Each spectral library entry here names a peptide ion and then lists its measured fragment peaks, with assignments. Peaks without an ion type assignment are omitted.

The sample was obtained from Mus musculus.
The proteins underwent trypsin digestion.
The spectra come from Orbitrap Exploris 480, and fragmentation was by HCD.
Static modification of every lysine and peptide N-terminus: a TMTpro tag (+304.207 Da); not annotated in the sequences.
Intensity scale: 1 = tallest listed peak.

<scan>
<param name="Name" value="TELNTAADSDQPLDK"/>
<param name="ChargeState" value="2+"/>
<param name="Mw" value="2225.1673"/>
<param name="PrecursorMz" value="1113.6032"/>
<MZ>305.2166 406.2662 451.3239 507.3147 535.3094 566.3527 620.4014 648.3942 679.4363 734.4406 762.4384 776.4909 835.4896 863.4863 886.5400 887.5267 904.5511 905.5528 916.5148 934.5257 1005.5630 1106.6129 1107.6166 1120.5905 1121.5963 1221.6420 1222.6428 1292.6846 1293.6837 1322.6500 1323.6544 1432.6903 1450.7100 1451.7188</MZ>
<I>0.360 0.222 1.000 0.059 0.461 0.303 0.084 0.340 0.106 0.072 0.255 0.908 0.109 0.244 0.126 0.244 0.129 0.140 0.069 0.217 0.217 0.242 0.268 0.278 0.314 0.090 0.119 0.079 0.093 0.324 0.416 0.059 0.174 0.278</I>
<annotation>"cleaved tag" "b1" "y1" "a2" "b2" "y2" "a3" "b3" "y3" "a4" "b4" "y4" "a5" "b5" "y5-H2O" "y5-NH3" "y5" "y5 iso1" "b6-H2O" "b6" "b7" "y7" "y7 iso1" "b8" "b8 iso1" "y8" "y8 iso1" "y9" "y9 iso1" "b10" "b10 iso1" "b11-H2O" "b11" "b11 iso1"</annotation>
</scan>
Match confidence: secure

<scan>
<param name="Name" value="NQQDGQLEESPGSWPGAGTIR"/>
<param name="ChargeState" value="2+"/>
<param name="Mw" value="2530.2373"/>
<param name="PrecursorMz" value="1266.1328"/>
<MZ>175.1204 288.2055 305.2167 391.2651 419.2607 446.2758 517.3132 519.3252 547.3205 574.3351 647.3853 654.3616 671.3886 675.3799 773.3807 790.4078 847.4299 857.4698 944.5031 945.5065 947.4948 975.4893 1001.5236 1081.5526 1088.5745 1098.5776 1099.5804 1185.6102 1186.6132 1217.6177 1257.6313 1258.1271 1314.6541 1346.6615 1347.6646 1433.6949 1434.6979 1443.6996 1556.7839 1741.8636</MZ>
<I>0.365 0.062 0.132 0.087 0.486 0.139 0.069 0.139 0.323 0.102 0.096 0.236 1.000 0.264 0.088 0.795 0.160 0.219 0.080 0.084 0.135 0.442 0.082 0.073 0.187 0.621 0.669 0.458 0.591 0.205 0.169 0.392 0.236 0.191 0.228 0.143 0.206 0.159 0.135 0.444</I>
<annotation>"y1" "y2" "cleaved tag" "a1" "b1" "y4" "y5" "a2" "b2" "y6" "a3" "y7-NH3" "y7" "b3" "b4-NH3" "b4" "b5" "y8" "y9" "y9 iso1" "a6" "b6" "y10" "y11-NH3" "b7" "y11" "y11 iso1" "y12" "y12 iso1" "b8" "precursor-NH3(2+)" "precursor-NH3(2+) iso1" "y13" "b9" "b9 iso1" "b10" "b10 iso1" "y14" "y15" "y17"</annotation>
</scan>
Match confidence: secure

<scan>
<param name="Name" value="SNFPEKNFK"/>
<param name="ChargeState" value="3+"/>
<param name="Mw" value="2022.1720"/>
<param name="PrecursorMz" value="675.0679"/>
<MZ>120.0812 305.2159 392.2483 451.3224 506.2911 598.3912 625.3656 653.3617 685.9210 712.4335 879.4587 1370.8384</MZ>
<I>0.252 0.698 0.778 1.000 0.515 0.277 0.594 0.752 0.264 0.449 0.244 0.385</I>
<annotation>"immonium F" "cleaved tag" "b1" "y1" "b2" "y2" "a3" "b3" "y6(2+)" "y3" "b5" "y6"</annotation>
</scan>
Match confidence: secure

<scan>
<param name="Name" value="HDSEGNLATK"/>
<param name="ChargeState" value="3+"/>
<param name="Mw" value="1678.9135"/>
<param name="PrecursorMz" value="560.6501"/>
<MZ>172.0728 217.0834 221.6414 256.0943 274.1051 276.6898 279.1557 305.2158 313.6666 322.6718 378.1886 387.1937 406.6993 414.2810 415.7049 442.2763 451.3229 463.7213 464.2110 472.7267 520.7554 529.2689 534.3606 552.3714 557.3038 605.3982 623.4090 626.3262 644.3364 736.4959 745.3853 773.3804 830.4017 916.4460 926.4376 944.4465</MZ>
<I>0.039 0.066 0.179 0.042 0.043 0.046 0.381 0.175 0.206 0.366 0.175 0.257 0.213 0.126 0.671 0.340 0.577 0.190 0.099 1.000 0.064 0.142 0.056 0.998 0.395 0.114 0.888 0.049 0.147 0.082 0.035 0.125 0.144 0.035 0.039 0.291</I>
<annotation>"int(GN)" "int(SE)" "b1(2+)" "int(SEG-H2O)" "int(SEG)" "y2(2+)" "b2(2+)" "cleaved tag" "b3-H2O(2+)" "b3(2+)" "b4-H2O(2+)" "b4(2+)" "b5-H2O(2+)" "a1" "b5(2+)" "b1" "y1" "b6-H2O(2+)" "b6-NH3(2+)" "b6(2+)" "b7-NH3(2+)" "b7(2+)" "y2-H2O" "y2" "b2" "y3-H2O" "y3" "b3-H2O" "b3" "y4" "a4" "b4" "b5" "a6" "b6-H2O" "b6"</annotation>
</scan>
Match confidence: secure